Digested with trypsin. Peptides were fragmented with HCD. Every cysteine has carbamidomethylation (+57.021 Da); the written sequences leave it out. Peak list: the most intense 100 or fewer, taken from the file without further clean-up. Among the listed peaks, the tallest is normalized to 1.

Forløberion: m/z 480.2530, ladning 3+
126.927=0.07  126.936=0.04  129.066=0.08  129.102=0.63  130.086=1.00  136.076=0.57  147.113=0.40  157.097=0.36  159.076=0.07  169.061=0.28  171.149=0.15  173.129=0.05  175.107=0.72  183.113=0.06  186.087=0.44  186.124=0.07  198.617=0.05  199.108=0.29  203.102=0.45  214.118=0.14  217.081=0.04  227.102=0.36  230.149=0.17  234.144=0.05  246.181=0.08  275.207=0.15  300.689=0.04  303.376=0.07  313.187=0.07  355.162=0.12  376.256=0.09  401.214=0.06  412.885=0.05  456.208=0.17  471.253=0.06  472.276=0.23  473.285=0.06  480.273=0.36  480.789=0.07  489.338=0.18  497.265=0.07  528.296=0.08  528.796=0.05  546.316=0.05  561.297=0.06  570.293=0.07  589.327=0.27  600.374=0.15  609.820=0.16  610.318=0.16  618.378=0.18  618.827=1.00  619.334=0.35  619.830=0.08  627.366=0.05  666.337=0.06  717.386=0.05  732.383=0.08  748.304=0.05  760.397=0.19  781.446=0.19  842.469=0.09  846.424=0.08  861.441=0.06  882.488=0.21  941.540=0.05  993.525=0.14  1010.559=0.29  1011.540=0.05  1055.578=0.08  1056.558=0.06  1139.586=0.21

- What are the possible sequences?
  TTPEQTYELTKK
ID confidence: 99%

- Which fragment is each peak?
  147.113 y1, 275.207 y2, 376.256 y3, 489.338 y4, 618.378 y5, 781.446 y6, 882.488 y7, 1010.559 y8, 1139.586 y9, 570.293 y9++, 618.827 y10++, 412.885 y10+++, 203.102 b2, 129.102 y1-H2O, 130.086 y1-NH3, 600.374 y5-H2O, 300.689 y5-H2O++, 993.525 y8-NH3, 497.265 y8-NH3++, 561.297 y9-H2O++, 609.820 y10-H2O++, 175.107 a2, 199.108 int(TP), 227.102 int(PE), 230.149 int(TK), 355.162 int(PEQ), 456.208 int(TPEQ), 136.076 immonium Y, 610.318 y10-H2O++ isotope, 619.334 y10++ isotope, 619.830 y10++ 2nd isotope
Likely also present: GQVVNVNQKPEVK, 3+, precursor 480.27. Ions: 186.087 b2, 246.181 y2, 472.276 y4, 842.469 y7, 941.540 y8, 1055.578 y9